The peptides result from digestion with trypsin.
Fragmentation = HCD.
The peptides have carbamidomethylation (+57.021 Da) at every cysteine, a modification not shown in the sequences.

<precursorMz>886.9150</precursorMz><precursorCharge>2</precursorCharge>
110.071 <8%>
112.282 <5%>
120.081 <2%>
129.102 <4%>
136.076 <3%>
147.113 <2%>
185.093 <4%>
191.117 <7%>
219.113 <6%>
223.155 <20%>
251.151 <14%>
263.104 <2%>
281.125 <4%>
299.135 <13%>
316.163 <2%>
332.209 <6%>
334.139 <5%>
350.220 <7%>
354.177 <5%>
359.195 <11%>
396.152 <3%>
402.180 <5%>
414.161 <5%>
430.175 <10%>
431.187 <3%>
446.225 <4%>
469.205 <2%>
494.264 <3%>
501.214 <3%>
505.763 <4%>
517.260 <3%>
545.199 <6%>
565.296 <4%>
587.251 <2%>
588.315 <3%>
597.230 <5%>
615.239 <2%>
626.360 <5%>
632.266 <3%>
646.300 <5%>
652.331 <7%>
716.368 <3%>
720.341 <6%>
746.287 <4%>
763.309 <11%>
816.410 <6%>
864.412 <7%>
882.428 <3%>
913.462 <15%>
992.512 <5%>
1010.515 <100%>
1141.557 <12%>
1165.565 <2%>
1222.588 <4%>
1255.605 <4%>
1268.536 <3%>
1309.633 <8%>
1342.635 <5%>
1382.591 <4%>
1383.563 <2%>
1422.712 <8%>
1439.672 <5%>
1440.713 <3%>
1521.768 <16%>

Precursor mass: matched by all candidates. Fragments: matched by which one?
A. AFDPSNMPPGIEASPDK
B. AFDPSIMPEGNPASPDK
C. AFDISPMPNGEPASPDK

A
In terms of matched b and y ions, the counts are 19 for A, 11 for B and 8 for C.

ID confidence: very strong
Identified fragments:
| m/z | ion |
|---|---|
| 120.081 | imm(F) |
| 129.102 | y1-H2O |
| 147.113 | y1 |
| 185.093 | int(PS) |
| 191.117 | a2 |
| 219.113 | b2 |
| 263.104 | int(FD) |
| 281.125 | int(PSN-H2O) |
| 299.135 | int(PSN) |
| 334.139 | b3 |
| 359.195 | y3 |
| 414.161 | int(DPSN) |
| 430.175 | int(PSNM) |
| 431.187 | b4 |
| 446.225 | y4 |
| 494.264 | int(PPGIE) |
| 505.763 | y10++ |
| 517.260 | y5 |
| 565.296 | int(PPGIEA) |
| 615.239 | b6-NH3 |
| 632.266 | b6 |
| 646.300 | y6 |
| 720.341 | y14++ |
| 746.287 | b7-NH3 |
| 763.309 | b7 |
| 816.410 | y8 |
| 913.462 | y9 |
| 992.512 | y10-H2O |
| 1010.515 | y10 |
| 1141.557 | y11 |
| 1255.605 | y12 |
| 1342.635 | y13 |
| 1439.672 | y14 |